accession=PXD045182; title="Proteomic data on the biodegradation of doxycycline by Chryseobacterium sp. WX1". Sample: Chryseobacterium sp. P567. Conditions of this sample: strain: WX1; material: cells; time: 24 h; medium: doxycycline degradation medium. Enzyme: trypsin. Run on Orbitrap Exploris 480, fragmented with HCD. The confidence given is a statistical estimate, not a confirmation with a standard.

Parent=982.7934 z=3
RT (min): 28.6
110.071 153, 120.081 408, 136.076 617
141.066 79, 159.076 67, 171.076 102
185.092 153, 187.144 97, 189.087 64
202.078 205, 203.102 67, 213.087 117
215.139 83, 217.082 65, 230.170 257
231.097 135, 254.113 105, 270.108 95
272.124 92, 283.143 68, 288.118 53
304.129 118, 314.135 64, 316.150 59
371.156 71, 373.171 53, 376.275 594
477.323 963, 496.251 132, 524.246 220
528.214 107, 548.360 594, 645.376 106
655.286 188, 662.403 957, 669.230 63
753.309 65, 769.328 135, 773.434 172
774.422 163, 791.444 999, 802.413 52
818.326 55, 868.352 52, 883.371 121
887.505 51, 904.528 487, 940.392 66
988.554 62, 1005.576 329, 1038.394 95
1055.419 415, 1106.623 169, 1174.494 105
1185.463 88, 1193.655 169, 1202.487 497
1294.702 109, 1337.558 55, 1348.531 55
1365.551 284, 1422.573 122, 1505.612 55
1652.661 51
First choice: TDVAHMNNGDFYGTETSTTLENATK(tmt)
Assignment confidence: 99%
Alternative assignments: -
Mods: a TMT 6/10/11-plex tag on K25
Calculated monoisotopic mass: 2945.3552 Da
Mass error: +1.1 ppm
Explained intensity: 92%
Cleavages seen: 21 of 24
Annotated peaks: Imm-H 110.071 | Imm-F 120.081 | Imm-Y 136.076 | GT-H2O internal 141.066 | GT internal 159.076 | TT-H2O internal 185.092 | TL-CO internal 187.144 | a2 189.087 | TT internal 203.102 | TE-H2O internal 213.087 | TL internal 215.139 | b2 217.082 | whole tag 230.170 | TE internal 231.097 | GTE-H2O internal 270.108 | GTE internal 288.118 | b3 316.150 | y1 376.275 | y2 477.323 | a5 496.251 | b5 524.246 | b10++ 528.214 | y3 548.360 | y4-NH3 645.376 | b6 655.286 | y4 662.403 | b14-H2O++ 753.309 | b7 769.328 | y5-H2O 773.434 | y5-NH3 774.422 | y5 791.444 | b15-NH3++ 818.326 | b16-H2O++ 868.352 | b8 883.371 | y6-NH3 887.505 | y6 904.528 | b9 940.392 | y7-NH3 988.554 | y7 1005.576 | b10-NH3 1038.394 | b10 1055.419 | y8 1106.623 | a11 1174.494 | b11-NH3 1185.463 | y9 1193.655 | b11 1202.487 | y10 1294.702 | a12 1337.558 | b12-NH3 1348.531 | b12 1365.551 | b13 1422.573 | b14-H2O 1505.612 | b15 1652.661